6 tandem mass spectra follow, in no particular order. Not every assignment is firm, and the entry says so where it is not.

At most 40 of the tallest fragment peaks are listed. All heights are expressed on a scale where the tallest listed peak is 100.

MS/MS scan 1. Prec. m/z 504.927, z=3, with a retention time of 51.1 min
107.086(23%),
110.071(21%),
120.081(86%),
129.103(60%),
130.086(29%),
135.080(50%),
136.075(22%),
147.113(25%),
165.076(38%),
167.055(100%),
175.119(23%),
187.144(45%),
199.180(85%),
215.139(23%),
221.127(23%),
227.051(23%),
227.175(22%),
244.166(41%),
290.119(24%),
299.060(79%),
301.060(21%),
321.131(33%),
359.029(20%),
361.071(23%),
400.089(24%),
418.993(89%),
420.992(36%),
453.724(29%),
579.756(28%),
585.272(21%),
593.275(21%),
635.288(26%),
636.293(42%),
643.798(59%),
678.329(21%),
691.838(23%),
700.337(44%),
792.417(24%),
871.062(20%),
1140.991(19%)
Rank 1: ILTFDQLALESPK, carrying a calcium ion in place of two protons (+37.947 Da) at an undetermined site (low)
Interpreted peaks:
ion	m/z
y1	147.11
y2	244.17
y10²⁺	593.28
y11²⁺	643.80
y12²⁺	700.34
b2	227.18
y1-H2O	129.10
y1-NH3	130.09
y11-NH3²⁺	635.29
a2	199.18
F immonium	120.08

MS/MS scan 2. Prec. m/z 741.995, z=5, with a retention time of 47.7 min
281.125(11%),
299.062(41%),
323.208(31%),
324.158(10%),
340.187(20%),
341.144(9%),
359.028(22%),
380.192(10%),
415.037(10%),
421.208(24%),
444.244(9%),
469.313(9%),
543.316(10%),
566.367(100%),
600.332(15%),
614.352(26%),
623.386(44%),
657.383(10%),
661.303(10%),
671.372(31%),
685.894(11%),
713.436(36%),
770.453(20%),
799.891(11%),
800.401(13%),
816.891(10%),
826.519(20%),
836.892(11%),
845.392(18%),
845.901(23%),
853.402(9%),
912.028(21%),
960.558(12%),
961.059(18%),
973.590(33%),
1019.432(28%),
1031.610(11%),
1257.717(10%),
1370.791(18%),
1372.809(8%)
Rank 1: unidentified

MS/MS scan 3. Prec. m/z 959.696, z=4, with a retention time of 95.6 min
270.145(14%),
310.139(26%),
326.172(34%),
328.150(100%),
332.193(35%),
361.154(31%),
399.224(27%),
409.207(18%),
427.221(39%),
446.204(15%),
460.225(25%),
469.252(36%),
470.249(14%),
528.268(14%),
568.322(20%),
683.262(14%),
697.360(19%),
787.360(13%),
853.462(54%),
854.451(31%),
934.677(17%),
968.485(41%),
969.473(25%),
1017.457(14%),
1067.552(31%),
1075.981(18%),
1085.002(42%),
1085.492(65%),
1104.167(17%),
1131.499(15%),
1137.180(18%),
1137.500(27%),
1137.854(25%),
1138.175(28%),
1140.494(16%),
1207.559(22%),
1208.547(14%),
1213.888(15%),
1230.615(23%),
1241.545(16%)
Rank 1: TPEVTC(+57.02)VVVDVSHEDPEVQFNWYVDGVEVHNAK with a potassium ion in place of a proton (+37.956 Da) (unlocalised) (low)
Interpreted peaks:
ion	m/z
y3	332.19
y4	469.25
y5	568.32
y6	697.36
y8	853.46
y9	968.49
y10	1067.55
y11	1230.62
y18²⁺	1085.00
y29³⁺	1137.18
b3	328.15
b4	427.22
b5	528.27
b7	787.36
y18-H2O²⁺	1075.98
b3-H2O	310.14
b4-H2O	409.21
a4	399.22
internal PEV	326.17
internal VTC(+57.02)	361.15
internal VTC(+57.02)V	460.23

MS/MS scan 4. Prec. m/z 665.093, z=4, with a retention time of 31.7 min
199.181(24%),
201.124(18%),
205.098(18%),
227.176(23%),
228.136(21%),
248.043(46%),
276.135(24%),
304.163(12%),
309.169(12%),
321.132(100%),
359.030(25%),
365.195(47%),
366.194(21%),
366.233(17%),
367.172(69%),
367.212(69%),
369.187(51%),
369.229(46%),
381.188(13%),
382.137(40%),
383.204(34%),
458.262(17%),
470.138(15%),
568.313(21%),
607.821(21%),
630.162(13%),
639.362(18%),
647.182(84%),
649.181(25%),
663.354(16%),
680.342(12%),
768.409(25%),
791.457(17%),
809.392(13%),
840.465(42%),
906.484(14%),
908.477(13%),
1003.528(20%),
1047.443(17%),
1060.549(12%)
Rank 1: AVGSSPMGSSEGLLGLGPGPN(+0.98)GHSHLLK (fairly high)
Interpreted peaks:
ion	m/z
y7	791.46
y8	906.48
y9	1003.53
y10	1060.55
y12²⁺	607.82
b3	228.14
b12	1047.44

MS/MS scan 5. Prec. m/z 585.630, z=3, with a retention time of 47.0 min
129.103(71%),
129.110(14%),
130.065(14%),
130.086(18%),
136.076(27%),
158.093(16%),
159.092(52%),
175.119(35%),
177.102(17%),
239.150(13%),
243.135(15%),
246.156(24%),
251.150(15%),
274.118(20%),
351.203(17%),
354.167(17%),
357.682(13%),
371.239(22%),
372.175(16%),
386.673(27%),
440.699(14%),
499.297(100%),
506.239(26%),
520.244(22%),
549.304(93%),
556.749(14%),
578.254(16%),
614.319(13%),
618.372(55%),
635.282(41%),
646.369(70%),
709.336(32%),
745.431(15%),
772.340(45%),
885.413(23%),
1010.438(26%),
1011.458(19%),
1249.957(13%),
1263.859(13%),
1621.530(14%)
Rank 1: RTIQFVDWC(+57.02)PTGFK (fairly high)
Interpreted peaks:
ion	m/z
y3	351.20
y5	549.30
y6	709.34
y8	1010.44
b3	371.24
b4	499.30
b5	646.37
b6	745.43
y1-H2O	129.10
y1-NH3	130.09
a5	618.37
W immonium	159.09

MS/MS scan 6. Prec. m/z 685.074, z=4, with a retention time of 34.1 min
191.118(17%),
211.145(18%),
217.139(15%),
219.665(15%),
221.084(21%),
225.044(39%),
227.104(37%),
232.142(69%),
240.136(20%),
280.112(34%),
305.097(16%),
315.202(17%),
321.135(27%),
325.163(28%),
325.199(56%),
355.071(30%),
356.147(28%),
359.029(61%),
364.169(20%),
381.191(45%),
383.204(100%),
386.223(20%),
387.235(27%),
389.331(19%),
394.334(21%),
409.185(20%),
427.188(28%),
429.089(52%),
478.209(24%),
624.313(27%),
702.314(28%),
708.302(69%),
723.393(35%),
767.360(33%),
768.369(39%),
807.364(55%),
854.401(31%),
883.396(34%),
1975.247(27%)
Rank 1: SKGFGFVC(+57.02)FSSPEEATKAVTEMN(+0.98)GR (fairly high)
Interpreted peaks:
ion	m/z
y2	232.14
y4	478.21
y6	708.30
y7	807.36
y14²⁺	767.36
y16²⁺	854.40
b6	624.31
b7	723.39
b8	883.40
internal PEE	356.15
internal GFGF	409.19

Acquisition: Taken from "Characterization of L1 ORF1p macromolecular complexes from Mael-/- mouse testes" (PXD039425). Material from Mus musculus was analysed. The study characterises proteins bound to LINE-1 ORF1p in testes of piRNA-deficient Maelstrom null mice, where ORF1p forms cytoplasmic aggregates in spermatocytes. Anti-ORF1p co-immunoprecipitations were compared with beads-only and IgG isotype controls in two independent experiments. The design also includes higher-stringency washes (300 mM KCl) and RNase treatment of extracts before immunoprecipitation. Proteins were cut into peptides with trypsin. Tandem mass spectra were obtained on Q Exactive by means of HCD fragmentation.